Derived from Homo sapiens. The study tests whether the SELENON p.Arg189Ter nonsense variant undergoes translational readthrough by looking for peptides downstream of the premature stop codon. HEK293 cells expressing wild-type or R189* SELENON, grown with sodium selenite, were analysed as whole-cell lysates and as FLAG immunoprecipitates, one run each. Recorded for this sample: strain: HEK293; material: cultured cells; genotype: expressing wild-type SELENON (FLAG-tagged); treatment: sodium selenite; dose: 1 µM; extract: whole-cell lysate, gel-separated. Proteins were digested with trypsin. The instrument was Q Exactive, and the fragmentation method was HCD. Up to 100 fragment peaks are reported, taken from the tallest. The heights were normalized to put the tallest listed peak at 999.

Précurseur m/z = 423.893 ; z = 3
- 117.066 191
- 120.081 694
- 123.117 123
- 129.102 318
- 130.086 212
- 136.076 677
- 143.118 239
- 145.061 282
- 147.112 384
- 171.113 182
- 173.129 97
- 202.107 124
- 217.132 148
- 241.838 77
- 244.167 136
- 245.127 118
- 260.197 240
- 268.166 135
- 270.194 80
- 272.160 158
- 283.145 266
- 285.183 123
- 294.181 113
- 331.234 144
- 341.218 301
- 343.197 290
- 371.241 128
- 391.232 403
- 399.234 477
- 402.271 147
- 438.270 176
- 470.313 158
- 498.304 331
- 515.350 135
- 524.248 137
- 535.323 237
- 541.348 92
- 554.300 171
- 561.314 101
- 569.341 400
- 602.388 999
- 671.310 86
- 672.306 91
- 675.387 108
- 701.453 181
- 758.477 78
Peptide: RLEVAM(+15.99)YPFK
Posterior probability: 99%
PTMs: oxidation on M6
Elemental formula: C59H92N14O15S
Calculated monoisotopic mass: 1268.6587 Da
Bond coverage: 8 of 9
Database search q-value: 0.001
Protein match: Selenoprotein N (SELENON, Q9NZV5)
Residues: 417-426
Assignments: {"imm. F": 120.081, "y1-H2O": 129.102, "y1-NH3": 130.086, "imm. Y": 136.076, "y1": 147.112, "b2": 270.194, "y2": 294.181, "a3": 371.241, "y3": 391.232, "b3": 399.234, "b4": 498.304, "a5": 541.348, "y4": 554.300, "b5": 569.341}